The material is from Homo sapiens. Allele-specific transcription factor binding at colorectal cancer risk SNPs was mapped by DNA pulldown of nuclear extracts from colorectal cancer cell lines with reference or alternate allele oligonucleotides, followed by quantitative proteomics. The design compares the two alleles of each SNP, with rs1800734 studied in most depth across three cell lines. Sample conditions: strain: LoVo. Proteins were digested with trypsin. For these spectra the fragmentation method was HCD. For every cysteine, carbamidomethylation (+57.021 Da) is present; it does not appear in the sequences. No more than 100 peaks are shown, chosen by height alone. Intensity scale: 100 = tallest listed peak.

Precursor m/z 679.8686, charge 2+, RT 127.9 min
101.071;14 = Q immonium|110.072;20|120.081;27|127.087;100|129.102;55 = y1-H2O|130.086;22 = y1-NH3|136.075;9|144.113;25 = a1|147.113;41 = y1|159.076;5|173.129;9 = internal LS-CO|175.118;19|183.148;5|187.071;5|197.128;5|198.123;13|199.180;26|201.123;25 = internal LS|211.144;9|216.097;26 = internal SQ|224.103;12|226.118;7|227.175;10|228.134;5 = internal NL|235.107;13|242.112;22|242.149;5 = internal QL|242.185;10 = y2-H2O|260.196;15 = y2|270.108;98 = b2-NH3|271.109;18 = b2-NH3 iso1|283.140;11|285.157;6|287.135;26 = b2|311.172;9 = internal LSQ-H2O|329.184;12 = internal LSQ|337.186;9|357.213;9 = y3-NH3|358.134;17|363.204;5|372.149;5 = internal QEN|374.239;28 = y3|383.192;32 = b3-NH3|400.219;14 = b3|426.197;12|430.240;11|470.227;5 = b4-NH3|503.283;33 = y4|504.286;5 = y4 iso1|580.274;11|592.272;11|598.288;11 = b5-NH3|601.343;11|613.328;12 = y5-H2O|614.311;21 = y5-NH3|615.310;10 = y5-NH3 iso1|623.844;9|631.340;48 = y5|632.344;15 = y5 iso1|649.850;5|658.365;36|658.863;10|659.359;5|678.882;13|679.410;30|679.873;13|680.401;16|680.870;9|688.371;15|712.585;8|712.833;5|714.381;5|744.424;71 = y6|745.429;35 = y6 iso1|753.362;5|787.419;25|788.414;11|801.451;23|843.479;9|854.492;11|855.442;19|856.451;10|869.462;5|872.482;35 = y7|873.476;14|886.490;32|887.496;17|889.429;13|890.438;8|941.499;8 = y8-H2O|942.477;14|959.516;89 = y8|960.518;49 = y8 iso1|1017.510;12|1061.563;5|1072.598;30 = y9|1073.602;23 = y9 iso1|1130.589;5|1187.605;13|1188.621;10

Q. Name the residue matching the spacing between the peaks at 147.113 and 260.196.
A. Spacing 113.083 -> leucine or isoleucine (L/I), residue mass 113.084.

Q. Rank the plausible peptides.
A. [+43.0058]-KDLSQLQENLK
Match confidence: confident
Competing matches: none found